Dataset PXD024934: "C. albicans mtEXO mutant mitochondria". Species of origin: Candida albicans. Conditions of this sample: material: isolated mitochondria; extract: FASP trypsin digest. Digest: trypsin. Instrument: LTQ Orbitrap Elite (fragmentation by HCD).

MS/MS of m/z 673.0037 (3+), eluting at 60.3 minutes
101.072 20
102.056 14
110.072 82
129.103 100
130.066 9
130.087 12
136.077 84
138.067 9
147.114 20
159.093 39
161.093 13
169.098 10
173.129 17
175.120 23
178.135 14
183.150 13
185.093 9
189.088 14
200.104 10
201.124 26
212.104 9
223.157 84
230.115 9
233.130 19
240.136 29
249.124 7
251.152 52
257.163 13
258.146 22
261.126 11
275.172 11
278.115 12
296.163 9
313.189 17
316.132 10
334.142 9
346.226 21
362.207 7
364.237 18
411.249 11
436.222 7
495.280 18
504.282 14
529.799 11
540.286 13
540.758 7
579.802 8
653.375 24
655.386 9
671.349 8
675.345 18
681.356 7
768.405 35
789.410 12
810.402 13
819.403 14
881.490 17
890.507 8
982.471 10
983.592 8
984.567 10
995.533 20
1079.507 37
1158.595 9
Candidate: HILMWEKPYAEDTQQK
Estimated probability: 0.99
Modified residues: none
Formula: C91H137N23O27S
Precursor mass error: +5.8 ppm
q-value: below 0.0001
Source protein: Holocytochrome c-type synthase (CYT2, Q5AMR8)
Annotation: 101.072: Q immonium; 102.056: E immonium; 110.072: H immonium; 129.103: y1-H2O; 130.087: y1-NH3; 136.077: Y immonium; 147.114: y1; 159.093: W immonium; 212.104: internal TQ-H2O; 223.157: a2; 230.115: internal TQ; 233.130: internal PY-CO; 251.152: b2; 257.163: y2-H2O; 258.146: y2-NH3; 261.126: internal PY; 275.172: y2; 316.132: internal WE; 346.226: b3-H2O; 364.237: b3; 495.280: b4; 504.282: y4; 681.356: b5; 810.402: b6; 1079.507: y9